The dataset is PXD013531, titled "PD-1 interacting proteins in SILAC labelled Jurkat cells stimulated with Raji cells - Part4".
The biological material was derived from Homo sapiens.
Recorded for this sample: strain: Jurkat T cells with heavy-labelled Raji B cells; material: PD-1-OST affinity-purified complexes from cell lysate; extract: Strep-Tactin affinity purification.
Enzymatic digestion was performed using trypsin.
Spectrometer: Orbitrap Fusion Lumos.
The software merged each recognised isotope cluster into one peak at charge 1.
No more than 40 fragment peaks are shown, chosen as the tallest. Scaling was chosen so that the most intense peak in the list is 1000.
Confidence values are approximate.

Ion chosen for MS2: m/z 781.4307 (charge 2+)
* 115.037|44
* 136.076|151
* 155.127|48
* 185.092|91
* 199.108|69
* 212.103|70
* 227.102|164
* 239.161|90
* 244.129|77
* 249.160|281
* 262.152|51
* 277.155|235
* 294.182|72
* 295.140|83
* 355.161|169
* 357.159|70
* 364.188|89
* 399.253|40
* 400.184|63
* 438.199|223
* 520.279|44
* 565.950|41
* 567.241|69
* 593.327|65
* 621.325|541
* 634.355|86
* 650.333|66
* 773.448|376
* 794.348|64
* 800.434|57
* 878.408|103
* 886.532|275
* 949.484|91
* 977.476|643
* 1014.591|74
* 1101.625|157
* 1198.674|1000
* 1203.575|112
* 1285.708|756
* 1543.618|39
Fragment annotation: 155.127: y1, 399.253: y3, 773.448: y7, 886.532: y8, 1014.591: y9, 1101.625: y10, 1198.674: y11, 1285.708: y12, 277.155: b2, 364.188: b3, 634.355: y12-H2O^2, 249.160: a2, 185.092: int(SP), 400.184: int(SPSQ), 136.076: imm Y
Proposed sequence: LYSPSQIGAFVLMK[+8.0142]
Chance of being right: 0.99
PTMs: a heavy SILAC label on K14; Elemental formula: C67[13C]6H116N14[15N]2O19S; Precursor error: +0.2 ppm; Protein match: Stress-70 protein, mitochondrial (HSPA9, P38646); Residues: 160-173; Organism: Homo sapiens